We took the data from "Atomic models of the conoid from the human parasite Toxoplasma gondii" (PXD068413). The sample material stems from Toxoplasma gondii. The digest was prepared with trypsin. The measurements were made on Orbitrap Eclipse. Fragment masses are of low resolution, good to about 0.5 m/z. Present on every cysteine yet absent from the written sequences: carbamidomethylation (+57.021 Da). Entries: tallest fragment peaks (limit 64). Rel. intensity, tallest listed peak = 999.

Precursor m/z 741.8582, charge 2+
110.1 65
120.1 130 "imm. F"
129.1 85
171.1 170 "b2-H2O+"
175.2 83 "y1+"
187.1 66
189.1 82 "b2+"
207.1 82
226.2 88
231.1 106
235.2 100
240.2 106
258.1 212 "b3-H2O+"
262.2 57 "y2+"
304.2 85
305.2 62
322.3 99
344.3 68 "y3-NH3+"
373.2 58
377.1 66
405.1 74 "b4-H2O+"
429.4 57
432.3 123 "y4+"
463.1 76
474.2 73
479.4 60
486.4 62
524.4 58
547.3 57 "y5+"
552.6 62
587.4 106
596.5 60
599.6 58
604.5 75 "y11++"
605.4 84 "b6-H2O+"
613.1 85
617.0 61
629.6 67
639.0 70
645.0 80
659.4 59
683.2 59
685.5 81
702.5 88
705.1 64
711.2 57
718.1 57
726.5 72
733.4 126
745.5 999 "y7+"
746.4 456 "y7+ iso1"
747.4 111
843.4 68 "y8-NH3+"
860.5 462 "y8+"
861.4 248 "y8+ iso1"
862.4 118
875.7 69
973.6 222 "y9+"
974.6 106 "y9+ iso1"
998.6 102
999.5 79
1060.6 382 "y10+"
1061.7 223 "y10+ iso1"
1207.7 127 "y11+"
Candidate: STSFSLDPTDAVSR
Reliability: secure
Elemental formula: C62H99N17O25; Mass error: +1.4 ppm; Bonds covered: 10 of 13; Protein match: Serine-rich adhesin platelets domain-containing (TGME49_310970, S8EYB9); Residues: 794-807